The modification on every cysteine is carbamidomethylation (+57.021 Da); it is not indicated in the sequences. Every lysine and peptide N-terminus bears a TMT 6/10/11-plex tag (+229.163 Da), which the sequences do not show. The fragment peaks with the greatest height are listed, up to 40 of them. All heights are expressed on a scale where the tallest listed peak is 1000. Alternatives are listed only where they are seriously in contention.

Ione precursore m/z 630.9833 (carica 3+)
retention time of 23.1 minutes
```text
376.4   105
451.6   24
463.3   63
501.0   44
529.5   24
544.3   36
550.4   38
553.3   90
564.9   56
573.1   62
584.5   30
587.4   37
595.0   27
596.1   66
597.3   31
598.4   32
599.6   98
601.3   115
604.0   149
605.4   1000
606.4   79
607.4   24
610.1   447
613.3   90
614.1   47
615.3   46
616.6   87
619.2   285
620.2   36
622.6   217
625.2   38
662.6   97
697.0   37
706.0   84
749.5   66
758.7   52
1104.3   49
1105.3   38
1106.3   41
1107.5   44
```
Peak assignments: [(376.4, "y1"), (463.3, "y2"), (550.4, "y3"), (584.5, "b8++"), (625.2, "parent-H2O+++"), (662.6, "b10-H2O++"), (706.0, "b11-H2O++"), (749.5, "b12-H2O++")]
Call: QIESSDYDSSSSK
ID confidence: 0.90
Mods: only the fixed ones
Formula: C73[13C]8H129N17[15N]2O32
Monoisotopic mass: 1889.9260 Da
Bond coverage: 4 of 12
Protein: Inhibitor of growth protein 4 (ING4, Q9UNL4)
Residues: 115-127
Taxon: Homo sapiens
Precursor neutral mass: 1889.928 Da
Order not shown by the fragments: Q1-D8

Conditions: The sample derives from Homo sapiens. The sample: run type: fraction series; material: hiPSC-derived pancreatic endocrine cells and adult pancreatic islets (mixed in TMT pool); extract: basic pH reversed-phase peptide fraction. Proteins were cut into peptides with trypsin. Acquisition: CID on Orbitrap Fusion. MS2 resolution: low (0.5 m/z tolerance).